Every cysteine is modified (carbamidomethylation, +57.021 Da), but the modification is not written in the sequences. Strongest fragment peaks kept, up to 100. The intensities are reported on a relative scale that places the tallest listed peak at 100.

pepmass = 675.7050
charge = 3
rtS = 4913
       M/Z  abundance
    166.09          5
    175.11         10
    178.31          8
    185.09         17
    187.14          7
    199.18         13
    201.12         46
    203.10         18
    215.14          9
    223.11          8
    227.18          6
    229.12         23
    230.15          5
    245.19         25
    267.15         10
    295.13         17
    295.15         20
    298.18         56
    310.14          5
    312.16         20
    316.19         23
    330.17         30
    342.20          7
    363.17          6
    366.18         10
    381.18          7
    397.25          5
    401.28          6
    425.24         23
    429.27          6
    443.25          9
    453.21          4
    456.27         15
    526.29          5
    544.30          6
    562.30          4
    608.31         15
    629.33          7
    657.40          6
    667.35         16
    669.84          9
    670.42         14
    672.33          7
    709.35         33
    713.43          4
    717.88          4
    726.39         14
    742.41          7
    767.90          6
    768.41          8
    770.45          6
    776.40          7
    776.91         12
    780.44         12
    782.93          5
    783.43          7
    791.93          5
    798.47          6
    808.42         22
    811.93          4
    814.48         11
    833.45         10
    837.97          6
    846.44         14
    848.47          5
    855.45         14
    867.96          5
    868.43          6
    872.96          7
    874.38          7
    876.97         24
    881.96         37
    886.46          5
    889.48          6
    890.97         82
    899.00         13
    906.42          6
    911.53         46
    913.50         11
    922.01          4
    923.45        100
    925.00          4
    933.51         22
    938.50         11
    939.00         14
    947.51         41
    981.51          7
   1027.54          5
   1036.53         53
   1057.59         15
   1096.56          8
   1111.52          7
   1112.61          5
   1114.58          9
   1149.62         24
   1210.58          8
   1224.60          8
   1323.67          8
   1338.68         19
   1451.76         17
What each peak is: 245.19 [y2+ +LL]; 814.48 [y8+]; 911.53 [y9+ +P]; 456.27 [y9++]; 1112.61 [y12+ +GGS]; 791.93 [y16++]; 848.47 [y17++ +I]; 899.00 [y18++ +T]; 229.12 [b2+ +DL]; 330.17 [b3+ +T]; 443.25 [b4+ +I]; 670.42 [b6+ +KV]; 798.47 [b7+ +Q]; 913.50 [b8+ +D]; 1027.54 [b10+ +GG]; 1114.58 [b11+ +S]; 768.41 [b15++]; 811.93 [b16++ +S]; 855.45 [b17++ +S]; 890.97 [b18++ +A]; 947.51 [b19++ +L]; 227.18 [y2-H2O+]; 1338.68 [y14-NH3+]; 669.84 [y14-NH3++]; 782.93 [y16-H2O++]; 312.16 [b3-H2O+]; 425.24 [b4-H2O+]; 1096.56 [b11-H2O+]; 846.44 [b17-H2O++]; 881.96 [b18-H2O++]; 938.50 [b19-H2O++]; 939.00 [b19-NH3++]; 201.12 [a2+]; 185.09 [int SP]; 187.14 [int LT-CO]; 215.14 [int LT]; 783.43 [y16-H2O++ isotope]
Proposed peptide: DLTIKVQDGGSPPRASSALL, 0.99
Modified residues: none; Precursor mass error: +1.5 ppm; Explained intensity: 44%; Bond coverage: 14 of 19; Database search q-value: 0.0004; Protein's organism: Homo sapiens; Order taken from the database: D1-L2, K5-V6, P13-A15

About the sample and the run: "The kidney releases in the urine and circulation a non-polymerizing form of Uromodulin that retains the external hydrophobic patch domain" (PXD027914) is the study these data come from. The specimen is from Homo sapiens. Immunoprecipitation with anti-THP+EHP antibody; urea denaturation, TCEP reduction, chloroacetamide alkylation, PNGase F deglycosylation, trypsin/LysC or chymotrypsin digestion, C18 cleanup; Orbitrap Fusion Lumos (CID or EThcD) or Exploris 480 with FAIMS. Recorded for this sample: method: Orbitrap Fusion Lumos, chymotrypsin digest, EThcD. Digest: chymotrypsin. Fragmented using HCD.